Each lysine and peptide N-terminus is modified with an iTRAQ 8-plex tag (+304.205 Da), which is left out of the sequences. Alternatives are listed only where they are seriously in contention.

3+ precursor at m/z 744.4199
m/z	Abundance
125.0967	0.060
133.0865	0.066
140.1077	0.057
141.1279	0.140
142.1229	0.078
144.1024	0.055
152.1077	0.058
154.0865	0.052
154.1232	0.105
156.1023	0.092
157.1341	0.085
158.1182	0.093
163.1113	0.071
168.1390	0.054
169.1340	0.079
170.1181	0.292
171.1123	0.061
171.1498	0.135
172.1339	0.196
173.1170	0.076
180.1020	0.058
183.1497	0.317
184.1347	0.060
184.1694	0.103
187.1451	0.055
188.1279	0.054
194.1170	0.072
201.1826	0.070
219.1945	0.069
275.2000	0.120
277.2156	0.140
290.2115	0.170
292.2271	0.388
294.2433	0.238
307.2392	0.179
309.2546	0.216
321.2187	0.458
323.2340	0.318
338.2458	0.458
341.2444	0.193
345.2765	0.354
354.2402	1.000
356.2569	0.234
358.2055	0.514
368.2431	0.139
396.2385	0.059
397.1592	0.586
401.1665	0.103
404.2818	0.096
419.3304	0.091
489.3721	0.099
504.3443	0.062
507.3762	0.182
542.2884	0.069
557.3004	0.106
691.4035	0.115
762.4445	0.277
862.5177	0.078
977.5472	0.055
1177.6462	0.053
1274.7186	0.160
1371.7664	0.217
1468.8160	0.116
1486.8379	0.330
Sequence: VTWAPPPSIDLTNFLVR as its M+1 isotope
Certainty: 90%
Elemental formula: C98[13C]7H164N25[15N]O27; Share of listed intensity explained: 11%; Backbone bonds with an ion: 8 of 16; Source protein: Fibronectin (FN1, P02751); Residues: 1376-1392; Organism: Homo sapiens; Neutral mass: 2230.238 Da (M+1 peak); Order not fixed by the main ion series: T2-W3, S8-I9, L11-R17
Fragment assignments:
- 404.2818: b1
- 691.4035: b3
- 762.4445: b4
- 862.5177: y7
- 977.5472: y8
- 1177.6462: y10
- 1274.7186: y11
- 1371.7664: y12
- 1468.8160: y13

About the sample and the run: Sampled organism(s): Homo sapiens. Experimental condition: material: wound scraping; clinical group: neuropathic diabetic foot ulcer. The digest was prepared with trypsin. Instrument = Q Exactive. Note that fragments of known charge are reported as if singly charged.